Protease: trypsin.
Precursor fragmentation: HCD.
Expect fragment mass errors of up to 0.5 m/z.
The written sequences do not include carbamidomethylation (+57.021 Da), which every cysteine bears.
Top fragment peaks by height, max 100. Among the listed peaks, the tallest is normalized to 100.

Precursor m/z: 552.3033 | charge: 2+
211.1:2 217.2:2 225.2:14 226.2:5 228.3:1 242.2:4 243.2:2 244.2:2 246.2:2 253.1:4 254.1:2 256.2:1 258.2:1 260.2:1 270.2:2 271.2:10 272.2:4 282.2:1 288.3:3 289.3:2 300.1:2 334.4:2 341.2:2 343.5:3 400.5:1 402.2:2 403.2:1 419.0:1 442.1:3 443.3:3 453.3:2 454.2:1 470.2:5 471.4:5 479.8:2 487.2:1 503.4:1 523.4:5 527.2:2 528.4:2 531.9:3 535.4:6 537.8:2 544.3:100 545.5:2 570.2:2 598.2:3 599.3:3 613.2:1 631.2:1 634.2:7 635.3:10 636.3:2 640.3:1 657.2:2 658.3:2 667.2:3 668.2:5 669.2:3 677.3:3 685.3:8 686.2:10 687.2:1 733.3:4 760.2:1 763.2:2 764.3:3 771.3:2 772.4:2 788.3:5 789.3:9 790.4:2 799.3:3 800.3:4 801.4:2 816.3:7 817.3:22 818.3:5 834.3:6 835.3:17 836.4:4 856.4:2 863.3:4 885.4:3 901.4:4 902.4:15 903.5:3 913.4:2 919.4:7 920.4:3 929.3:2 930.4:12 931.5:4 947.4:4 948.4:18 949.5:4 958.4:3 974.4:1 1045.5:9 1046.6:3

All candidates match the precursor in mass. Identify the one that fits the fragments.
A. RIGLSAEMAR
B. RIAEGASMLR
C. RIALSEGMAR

B, i.e. RIAEGASMLR.

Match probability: 0.99
Ion assignments:
288.3 y2
634.2 y6
834.3 y8
947.4 y9
470.2 b4
598.2 b6
685.3 b7
817.3 y8-NH3
930.4 y9-NH3
253.1 b2-NH3
453.3 b4-NH3
667.2 b7-H2O
668.2 b7-NH3
799.3 b8-NH3
242.2 a2
442.1 a4
570.2 a6
788.3 a8
901.4 a9
818.3 y8-NH3 13C
931.5 y9-NH3 13C